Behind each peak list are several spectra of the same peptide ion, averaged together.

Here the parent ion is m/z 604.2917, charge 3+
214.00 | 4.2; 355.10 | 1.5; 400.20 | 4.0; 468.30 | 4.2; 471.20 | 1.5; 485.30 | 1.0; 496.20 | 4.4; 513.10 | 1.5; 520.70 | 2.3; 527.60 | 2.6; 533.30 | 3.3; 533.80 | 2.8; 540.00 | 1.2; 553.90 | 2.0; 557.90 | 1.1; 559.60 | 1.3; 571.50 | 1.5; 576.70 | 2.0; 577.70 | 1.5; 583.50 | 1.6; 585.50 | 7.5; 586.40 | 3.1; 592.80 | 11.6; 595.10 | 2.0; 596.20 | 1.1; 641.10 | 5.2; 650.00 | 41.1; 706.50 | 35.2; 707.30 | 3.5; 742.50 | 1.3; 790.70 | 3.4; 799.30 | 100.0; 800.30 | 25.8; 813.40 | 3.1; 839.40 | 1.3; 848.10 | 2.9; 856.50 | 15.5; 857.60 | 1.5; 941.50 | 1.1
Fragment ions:
813.40  y7
520.70  y9++
585.50  y10++
650.00  y11++
706.50  y12++
799.30  y13++
856.50  y14++
214.00  b2
400.20  b3
496.20  b4-NH3
Match: VNWLEEVQAEEEHAK
Probability correct: 0.99
Mods: none | Molecular formula: C79H119N21O28 | Theoretical neutral mass: 1809.8533 Da | Share of listed intensity explained: 70% | Backbone bonds with an ion: 7 of 14 | Residues the ladder does not order: V7-Q8, A9-K15

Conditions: The sample under study is from Schizosaccharomyces pombe. Frag. method: CID. Fragments were measured at unit resolution, so match them within 0.5 m/z.